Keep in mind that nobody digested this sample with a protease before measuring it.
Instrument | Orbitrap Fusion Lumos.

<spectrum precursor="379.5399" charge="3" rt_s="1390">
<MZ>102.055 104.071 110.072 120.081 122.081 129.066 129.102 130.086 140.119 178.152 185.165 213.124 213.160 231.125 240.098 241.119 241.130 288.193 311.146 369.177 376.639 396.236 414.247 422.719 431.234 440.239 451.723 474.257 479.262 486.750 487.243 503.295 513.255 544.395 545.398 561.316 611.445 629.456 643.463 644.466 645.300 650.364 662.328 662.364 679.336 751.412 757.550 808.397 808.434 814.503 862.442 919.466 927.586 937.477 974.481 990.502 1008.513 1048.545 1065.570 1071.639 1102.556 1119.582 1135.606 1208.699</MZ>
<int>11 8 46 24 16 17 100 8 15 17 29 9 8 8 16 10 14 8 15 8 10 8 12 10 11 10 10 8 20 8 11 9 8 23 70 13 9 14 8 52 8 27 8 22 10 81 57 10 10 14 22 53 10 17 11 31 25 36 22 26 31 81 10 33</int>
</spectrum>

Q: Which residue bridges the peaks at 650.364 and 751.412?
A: Gap: 101.048 | Match: threonine (T) | Residue mass: 101.048

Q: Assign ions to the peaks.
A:
* 751.412 = y6
* 919.466 = b7
* 990.502 = y8-H2O
* 650.364 = y5
* 1008.513 = y8
* 120.081 = Imm-F
* 862.442 = y7-NH3
* 561.316 = internal-FREK
* 414.247 = internal-REK
* 431.234 = y7-H2O++
* 102.055 = Imm-E
* 440.239 = y7++
* 451.723 = b7-NH3++
* 241.119 = b2-NH3
* 503.295 = y4
* 396.236 = internal-REK-H2O
* 369.177 = b3-NH3

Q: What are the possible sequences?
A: {"KEQTFREKA": 0.99}

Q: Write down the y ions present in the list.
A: y4, y5, y6, y7 and y8.

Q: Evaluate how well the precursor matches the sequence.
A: By calculation the m/z is 379.5401, which means an error of -0.6 ppm.